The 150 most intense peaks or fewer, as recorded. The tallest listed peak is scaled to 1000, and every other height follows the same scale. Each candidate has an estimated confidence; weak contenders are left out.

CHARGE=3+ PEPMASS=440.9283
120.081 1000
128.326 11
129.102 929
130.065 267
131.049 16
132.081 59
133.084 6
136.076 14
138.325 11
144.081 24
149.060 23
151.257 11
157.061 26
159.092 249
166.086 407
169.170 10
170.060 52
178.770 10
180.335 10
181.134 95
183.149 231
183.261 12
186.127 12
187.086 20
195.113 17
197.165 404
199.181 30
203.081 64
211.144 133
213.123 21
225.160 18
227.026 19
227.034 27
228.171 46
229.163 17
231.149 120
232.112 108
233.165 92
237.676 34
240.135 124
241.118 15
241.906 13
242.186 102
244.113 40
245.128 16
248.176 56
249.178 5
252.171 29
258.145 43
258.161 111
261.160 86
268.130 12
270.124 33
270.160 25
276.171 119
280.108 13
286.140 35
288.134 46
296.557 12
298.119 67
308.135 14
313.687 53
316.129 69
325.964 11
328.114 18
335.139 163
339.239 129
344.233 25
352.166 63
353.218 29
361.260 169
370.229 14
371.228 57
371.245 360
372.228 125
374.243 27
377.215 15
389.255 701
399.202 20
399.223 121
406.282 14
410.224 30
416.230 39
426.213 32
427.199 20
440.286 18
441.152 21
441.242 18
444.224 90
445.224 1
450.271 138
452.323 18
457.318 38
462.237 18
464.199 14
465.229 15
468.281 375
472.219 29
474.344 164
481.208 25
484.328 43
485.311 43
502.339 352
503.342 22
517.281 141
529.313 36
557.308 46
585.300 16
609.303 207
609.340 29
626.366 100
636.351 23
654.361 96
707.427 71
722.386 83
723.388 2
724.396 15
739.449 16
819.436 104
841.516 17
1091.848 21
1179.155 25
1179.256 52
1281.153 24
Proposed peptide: KFIIPLKEWF
Confidence in the match: firm, 99%
Other possibilities: none close
Modifications: none | Elemental formula: C69H101N13O13 | Calculated mass: 1319.7642 Da | Share of listed intensity explained: 60% | Protein match: Protein sel-1 homolog 3 (SEL1L3, Q68CR1) | Order taken from the database: K1-F2
Explained peaks: 166.086: y1, 352.166: y2, 481.208: y3, 609.303: y4, 722.386: y5, 819.436: y6, 410.224: y6++, 276.171: b2, 389.255: b3, 502.339: b4, 485.311: b8++, 258.161: b2-H2O, 371.245: b3-H2O, 372.228: b3-NH3, 186.127: b3-H2O++, 484.328: b4-H2O, 248.176: a2, 361.260: a3, 474.344: a4, 183.149: int(IP-CO), 211.144: int(IP), 233.165: int(FI-CO), 240.135: int(KE-H2O), 242.186: int(LK), 258.145: int(KE), 261.160: int(FI), 288.134: int(EW-CO), 298.119: int(EW-H2O), 316.129: int(EW), 339.239: int(PLK), 353.218: int(LKE-H2O), 371.228: int(LKE), 374.243: int(FII), 426.213: int(KEW-H2O), 444.224: int(KEW), 452.323: int(IPLK), 468.281: int(PLKE), 557.308: int(LKEW), 654.361: int(PLKEW), 120.081: imm F, 159.092: imm W, 249.178: a2 isotope, 445.224: int(KEW) isotope, 503.342: b4 isotope, 723.388: y5 isotope

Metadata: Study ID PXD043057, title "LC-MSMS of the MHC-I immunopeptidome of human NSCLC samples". Taxon: Homo sapiens. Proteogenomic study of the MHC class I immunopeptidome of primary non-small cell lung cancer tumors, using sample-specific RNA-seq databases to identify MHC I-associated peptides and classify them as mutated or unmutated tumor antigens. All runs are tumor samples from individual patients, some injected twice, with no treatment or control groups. Conditions of this sample: material: lung tumor tissue; clinical group: non-small cell lung carcinoma; extract: MHC class I immunoprecipitation (W6/32), eluted peptides. Enzyme field: none; sample not digested. Measured on orbitrap.